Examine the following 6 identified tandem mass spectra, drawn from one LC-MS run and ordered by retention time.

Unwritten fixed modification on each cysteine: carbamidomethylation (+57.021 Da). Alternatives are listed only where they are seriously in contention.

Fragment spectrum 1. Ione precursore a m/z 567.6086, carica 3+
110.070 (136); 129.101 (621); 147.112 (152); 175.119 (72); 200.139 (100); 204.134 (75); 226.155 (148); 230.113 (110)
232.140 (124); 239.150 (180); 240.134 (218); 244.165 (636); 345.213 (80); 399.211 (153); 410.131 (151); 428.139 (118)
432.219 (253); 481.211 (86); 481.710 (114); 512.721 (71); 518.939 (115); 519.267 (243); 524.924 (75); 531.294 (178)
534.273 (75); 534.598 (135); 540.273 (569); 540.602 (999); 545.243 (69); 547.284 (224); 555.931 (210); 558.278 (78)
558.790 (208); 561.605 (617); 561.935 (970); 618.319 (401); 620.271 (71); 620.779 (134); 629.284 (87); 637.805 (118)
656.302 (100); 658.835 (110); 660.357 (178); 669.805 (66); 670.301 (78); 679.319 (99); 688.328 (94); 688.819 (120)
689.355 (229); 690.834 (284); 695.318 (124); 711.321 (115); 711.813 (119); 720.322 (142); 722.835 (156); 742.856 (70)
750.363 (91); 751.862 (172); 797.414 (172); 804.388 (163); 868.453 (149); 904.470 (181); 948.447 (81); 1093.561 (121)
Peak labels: {"147.11": "y1+", "244.17": "y2+", "345.21": "y3+", "660.36": "y6+", "797.41": "y7+", "399.21": "y7++", "868.45": "y8+", "1093.56": "y10+", "547.28": "y10++", "722.84": "y13++", "524.92": "y14+++", "129.10": "y1-H2O+", "226.16": "y2-H2O+", "690.83": "y13-CH4SO++", "239.15": "b2-H2O+", "240.13": "b2-NH3+", "512.72": "b9-NH3++", "620.27": "b11-H2O++", "669.81": "b12-H2O++", "720.32": "b13-H2O++", "561.61": "prec-H2O+++", "561.94": "prec-NH3+++", "110.07": "imm(H)", "670.30": "b12-H2O++ isotope"}
ID: QKGM[+15.9949]M[+15.9949]PQAHESVTPK 99%
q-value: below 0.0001
Protein match: Uncharacterized protein (TGME49_217680, S8EUV4)

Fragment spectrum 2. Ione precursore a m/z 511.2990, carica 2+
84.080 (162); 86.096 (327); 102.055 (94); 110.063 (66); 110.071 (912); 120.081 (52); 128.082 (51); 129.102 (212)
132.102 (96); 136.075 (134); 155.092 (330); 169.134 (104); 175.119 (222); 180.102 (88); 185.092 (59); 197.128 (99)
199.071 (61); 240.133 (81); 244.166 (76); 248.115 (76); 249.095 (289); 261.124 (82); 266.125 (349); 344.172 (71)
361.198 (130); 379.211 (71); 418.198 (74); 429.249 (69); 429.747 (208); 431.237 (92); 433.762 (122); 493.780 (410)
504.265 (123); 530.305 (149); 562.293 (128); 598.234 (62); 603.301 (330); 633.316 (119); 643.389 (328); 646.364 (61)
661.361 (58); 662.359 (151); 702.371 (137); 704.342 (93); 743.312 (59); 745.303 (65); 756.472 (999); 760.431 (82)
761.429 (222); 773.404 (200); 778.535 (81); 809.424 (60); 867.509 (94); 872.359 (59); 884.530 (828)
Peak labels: {"175.12": "y1+", "431.24": "y3+", "530.31": "y4+", "643.39": "y5+", "756.47": "y6+", "884.53": "y7+", "266.13": "b2+", "379.21": "b3+", "867.51": "y7-NH3+", "248.12": "b2-H2O+", "249.10": "b2-NH3+", "361.20": "b3-H2O+", "86.10": "imm(L/I)", "110.07": "imm(H)"}
ID: HQLLVQQR 99%
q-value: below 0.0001
Protein match: Chromodomain helicase DNA binding protein CHD1/SWI2/SNF2 (TGME49_258240, S8F110)

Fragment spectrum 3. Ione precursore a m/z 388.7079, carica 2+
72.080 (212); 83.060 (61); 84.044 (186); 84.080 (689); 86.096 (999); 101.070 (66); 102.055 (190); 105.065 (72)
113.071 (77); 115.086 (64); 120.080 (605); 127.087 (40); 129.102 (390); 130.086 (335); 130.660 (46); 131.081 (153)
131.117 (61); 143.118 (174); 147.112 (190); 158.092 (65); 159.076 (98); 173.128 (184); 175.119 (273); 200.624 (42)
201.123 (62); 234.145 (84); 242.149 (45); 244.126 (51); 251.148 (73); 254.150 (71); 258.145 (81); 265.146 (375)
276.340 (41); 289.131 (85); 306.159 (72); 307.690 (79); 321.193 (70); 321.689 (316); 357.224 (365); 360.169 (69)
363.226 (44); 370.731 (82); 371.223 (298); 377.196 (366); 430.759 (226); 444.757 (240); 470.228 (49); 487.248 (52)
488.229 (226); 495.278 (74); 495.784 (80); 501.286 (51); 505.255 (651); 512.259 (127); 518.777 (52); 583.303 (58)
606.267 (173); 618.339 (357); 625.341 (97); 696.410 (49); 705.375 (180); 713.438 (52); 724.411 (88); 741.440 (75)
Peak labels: {"175.12": "y1+", "306.16": "y2+", "377.20": "y3+", "505.26": "y4+", "618.34": "y5+", "705.38": "y6+", "159.08": "b2+", "158.09": "y1-NH3+", "289.13": "y2-NH3+", "360.17": "y3-NH3+", "487.25": "y4-H2O+", "488.23": "y4-NH3+", "254.15": "b3-H2O+", "131.08": "a2+", "84.04": "imm(Q-NH3)", "86.10": "imm(L/I)", "101.07": "imm(Q)"}
ID: ASLQAMR 99%
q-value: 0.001
Protein match: Trichohyalin (TGME49_225200, S8EXC3)

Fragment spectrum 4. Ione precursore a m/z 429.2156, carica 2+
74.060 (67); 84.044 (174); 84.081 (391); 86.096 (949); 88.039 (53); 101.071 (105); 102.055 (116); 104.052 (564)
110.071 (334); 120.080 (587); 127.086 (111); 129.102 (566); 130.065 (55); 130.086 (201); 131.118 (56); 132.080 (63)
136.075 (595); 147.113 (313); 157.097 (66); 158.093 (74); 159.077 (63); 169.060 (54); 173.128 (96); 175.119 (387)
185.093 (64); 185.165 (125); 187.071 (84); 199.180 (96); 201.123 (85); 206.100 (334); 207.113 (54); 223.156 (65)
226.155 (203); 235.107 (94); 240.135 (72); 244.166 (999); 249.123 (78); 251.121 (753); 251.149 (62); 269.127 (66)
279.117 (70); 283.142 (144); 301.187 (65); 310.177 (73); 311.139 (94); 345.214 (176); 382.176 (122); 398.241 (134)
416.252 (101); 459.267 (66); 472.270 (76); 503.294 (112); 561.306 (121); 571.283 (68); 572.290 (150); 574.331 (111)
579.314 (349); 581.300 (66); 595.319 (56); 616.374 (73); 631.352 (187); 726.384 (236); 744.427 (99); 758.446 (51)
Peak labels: {"147.11": "y1+", "244.17": "y2+", "345.21": "y3+", "416.25": "y4+", "579.31": "y5+", "726.38": "y6+", "279.12": "b2+", "129.10": "y1-H2O+", "130.09": "y1-NH3+", "226.16": "y2-H2O+", "398.24": "y4-H2O+", "561.31": "y5-H2O+", "251.12": "a2+", "207.11": "int(YA-CO)", "235.11": "int(YA)", "283.14": "int(FY-CO)", "311.14": "int(FY)", "382.18": "int(FYA)", "74.06": "imm(T)", "84.08": "imm(K-NH3)", "104.05": "imm(M)", "120.08": "imm(F)", "136.08": "imm(Y)"}
ID: MFYATPK 99%
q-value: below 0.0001
Protein match: Protein phosphatase 2C domain-containing protein (TGME49_202610, S8GEE0)

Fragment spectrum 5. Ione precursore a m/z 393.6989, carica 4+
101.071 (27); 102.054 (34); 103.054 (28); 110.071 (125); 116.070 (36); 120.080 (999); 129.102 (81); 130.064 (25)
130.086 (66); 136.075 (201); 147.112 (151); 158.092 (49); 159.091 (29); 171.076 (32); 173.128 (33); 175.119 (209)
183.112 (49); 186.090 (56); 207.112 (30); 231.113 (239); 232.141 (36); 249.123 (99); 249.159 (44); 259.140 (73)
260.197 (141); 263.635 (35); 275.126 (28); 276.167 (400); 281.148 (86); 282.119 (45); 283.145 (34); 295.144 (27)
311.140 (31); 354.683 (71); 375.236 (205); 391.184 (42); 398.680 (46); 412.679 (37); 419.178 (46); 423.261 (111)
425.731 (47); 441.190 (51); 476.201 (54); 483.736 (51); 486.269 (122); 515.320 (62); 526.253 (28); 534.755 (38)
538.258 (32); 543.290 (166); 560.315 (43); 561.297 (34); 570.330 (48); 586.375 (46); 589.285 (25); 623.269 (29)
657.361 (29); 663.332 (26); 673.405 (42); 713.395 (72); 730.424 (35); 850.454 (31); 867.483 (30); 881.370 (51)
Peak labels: {"175.12": "y1+", "276.17": "y2+", "375.24": "y3+", "560.32": "y5+", "673.41": "y6+", "730.42": "y7+", "867.48": "y8+", "158.09": "y1-NH3+", "259.14": "y2-NH3+", "486.27": "y4-NH3+", "543.29": "y5-NH3+", "713.40": "y7-NH3+", "850.45": "y8-NH3+", "425.73": "y8-NH3++", "412.68": "b7-H2O++", "881.37": "b8-H2O+", "441.19": "b8-H2O++", "102.05": "a1+", "249.12": "a2+", "275.13": "int(HH)", "282.12": "int(GSH)", "295.14": "int(FF)", "419.18": "int(GSHH)", "101.07": "imm(Q)", "110.07": "imm(H)", "120.08": "imm(F)"}
ID: EFFGSHHGLGQVTR 99%
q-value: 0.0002
Protein match: GYF domain-containing protein (TGME49_298610, A0A125YK80)

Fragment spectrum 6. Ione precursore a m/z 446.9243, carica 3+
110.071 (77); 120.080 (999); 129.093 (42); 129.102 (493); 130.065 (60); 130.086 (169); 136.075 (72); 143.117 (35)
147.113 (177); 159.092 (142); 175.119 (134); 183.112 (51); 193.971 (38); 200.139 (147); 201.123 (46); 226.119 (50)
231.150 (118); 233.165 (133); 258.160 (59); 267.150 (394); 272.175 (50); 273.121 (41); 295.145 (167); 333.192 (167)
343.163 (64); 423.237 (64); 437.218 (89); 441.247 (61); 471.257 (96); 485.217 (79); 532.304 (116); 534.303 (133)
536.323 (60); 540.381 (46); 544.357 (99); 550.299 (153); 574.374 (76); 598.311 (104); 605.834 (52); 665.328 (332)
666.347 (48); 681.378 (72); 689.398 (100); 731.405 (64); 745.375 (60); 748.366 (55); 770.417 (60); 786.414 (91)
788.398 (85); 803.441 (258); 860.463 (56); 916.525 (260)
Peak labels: {"147.11": "y1+", "333.19": "y2+", "574.37": "y4+", "689.40": "y5+", "803.44": "y6+", "916.53": "y7+", "532.30": "y8++", "605.83": "y9++", "423.24": "b3+", "536.32": "b4+", "129.10": "y1-H2O+", "130.09": "y1-NH3+", "786.41": "y6-NH3+", "258.16": "b2-H2O+", "748.37": "b6-NH3+", "441.25": "prec-NH3+++", "267.15": "int(FF-CO)", "295.15": "int(FF)", "343.16": "int(LND)", "471.26": "int(LNDK)", "120.08": "imm(F)", "159.09": "imm(W)"}
ID: KFFLNDKLWK 99%
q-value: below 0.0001
Protein match: Rhoptry neck protein RON8 (RON8, S8F1T4)

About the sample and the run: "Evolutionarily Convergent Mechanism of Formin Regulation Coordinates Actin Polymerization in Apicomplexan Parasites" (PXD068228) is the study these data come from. This one is from Toxoplasma gondii ME49. Protein cleavage by trypsin. Analysis was carried out on Orbitrap Eclipse.